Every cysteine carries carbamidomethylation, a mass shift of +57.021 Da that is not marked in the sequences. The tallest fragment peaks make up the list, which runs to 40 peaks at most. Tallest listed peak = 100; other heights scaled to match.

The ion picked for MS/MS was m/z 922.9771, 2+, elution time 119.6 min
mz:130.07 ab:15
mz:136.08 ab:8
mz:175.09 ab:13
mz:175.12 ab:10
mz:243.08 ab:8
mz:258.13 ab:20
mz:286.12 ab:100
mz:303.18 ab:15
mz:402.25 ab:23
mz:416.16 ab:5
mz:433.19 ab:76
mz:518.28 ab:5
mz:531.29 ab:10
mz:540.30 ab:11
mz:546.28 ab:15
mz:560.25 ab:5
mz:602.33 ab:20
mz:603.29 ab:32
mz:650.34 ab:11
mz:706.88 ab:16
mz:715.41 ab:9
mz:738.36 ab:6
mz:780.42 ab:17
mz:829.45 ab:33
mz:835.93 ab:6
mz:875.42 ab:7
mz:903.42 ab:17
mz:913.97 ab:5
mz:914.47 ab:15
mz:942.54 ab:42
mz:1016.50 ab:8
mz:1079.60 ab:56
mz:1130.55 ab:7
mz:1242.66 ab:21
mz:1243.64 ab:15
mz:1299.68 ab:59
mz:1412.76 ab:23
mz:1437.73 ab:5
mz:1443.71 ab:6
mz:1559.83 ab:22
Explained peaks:
m/z 175.12: y1
m/z 303.18: y3
m/z 402.25: y4
m/z 531.29: y5
m/z 602.33: y6
m/z 715.41: y7
m/z 829.45: y8
m/z 942.54: y9
m/z 1079.60: y10
m/z 540.30: y10++
m/z 1242.66: y11
m/z 1299.68: y12
m/z 650.34: y12++
m/z 1412.76: y13
m/z 706.88: y13++
m/z 1559.83: y14
m/z 780.42: y14++
m/z 286.12: b2
m/z 433.19: b3
m/z 546.28: b4
m/z 603.29: b5
m/z 903.42: b7
m/z 1016.50: b8
m/z 1130.55: b9
m/z 1443.71: b12
m/z 416.16: b3-NH3
m/z 130.07: a1
m/z 258.13: a2
m/z 518.28: a4
m/z 875.42: a7
m/z 913.97: precursor-H2O++
m/z 914.47: precursor-NH3++
m/z 136.08: imm(Y)
Matches:
  (+26)-MQFLGYHLNIAEVGAR [fairly high, 85%]
Calculated monoisotopic mass: 1843.9403 Da | Precursor mass error: -0.4 ppm | Bond coverage: 13 of 15 | Source protein: Vitellogenin (NEMVEDRAFT_v1g205229, A7S177) | Protein's organism: Nematostella vectensis | Residues the ladder does not order: M1-Q2, G14-A15

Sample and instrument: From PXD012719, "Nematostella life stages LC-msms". Species sampled: Nematostella vectensis. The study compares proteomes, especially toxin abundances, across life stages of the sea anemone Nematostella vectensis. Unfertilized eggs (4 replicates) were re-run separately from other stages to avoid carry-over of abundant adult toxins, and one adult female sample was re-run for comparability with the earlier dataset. The proteins underwent trypsin digestion. Instrument: Q Exactive, HCD.